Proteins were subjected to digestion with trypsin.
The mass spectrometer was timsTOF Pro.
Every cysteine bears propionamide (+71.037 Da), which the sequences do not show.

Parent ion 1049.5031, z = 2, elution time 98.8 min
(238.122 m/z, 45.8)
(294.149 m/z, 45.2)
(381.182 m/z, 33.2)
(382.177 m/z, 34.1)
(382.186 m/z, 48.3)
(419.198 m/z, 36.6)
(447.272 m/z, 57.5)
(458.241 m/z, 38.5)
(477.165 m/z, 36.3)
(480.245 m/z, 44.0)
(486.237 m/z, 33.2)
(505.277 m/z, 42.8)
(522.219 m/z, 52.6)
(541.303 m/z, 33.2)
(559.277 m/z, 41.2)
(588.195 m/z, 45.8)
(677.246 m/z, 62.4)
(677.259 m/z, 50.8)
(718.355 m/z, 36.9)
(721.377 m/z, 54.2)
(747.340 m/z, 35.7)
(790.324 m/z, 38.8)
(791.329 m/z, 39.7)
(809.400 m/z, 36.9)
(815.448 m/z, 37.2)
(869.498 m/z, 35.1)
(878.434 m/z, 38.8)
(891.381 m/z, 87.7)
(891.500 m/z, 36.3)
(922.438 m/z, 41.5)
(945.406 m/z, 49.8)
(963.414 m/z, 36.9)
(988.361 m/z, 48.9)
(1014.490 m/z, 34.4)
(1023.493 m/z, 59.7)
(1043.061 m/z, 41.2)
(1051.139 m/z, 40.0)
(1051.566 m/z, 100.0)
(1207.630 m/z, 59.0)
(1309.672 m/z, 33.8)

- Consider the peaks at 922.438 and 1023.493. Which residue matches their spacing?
  A gap of 101.055 fits threonine (T), residue mass 101.048.

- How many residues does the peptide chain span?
  Length: 19 residues.

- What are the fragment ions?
  y2 at 294.149 | y3 at 381.182 | y4 at 480.245 | y8 at 922.438 | y9 at 1023.493 | y11 at 1207.630 | b4 at 477.165 | b6 at 677.246 | b7 at 790.324 | b8 at 891.381 | b5-H2O at 588.195 | b7+i at 791.329

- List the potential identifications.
  #1 SEMEEALTAITEELAVSM[+15.9949]K, high

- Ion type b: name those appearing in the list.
  b4, b6, b7 and b8.

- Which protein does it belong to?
  Neurofilament medium polypeptide (NEFM, P07197), residues 467 to 485.

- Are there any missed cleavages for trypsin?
  The peptide contains none.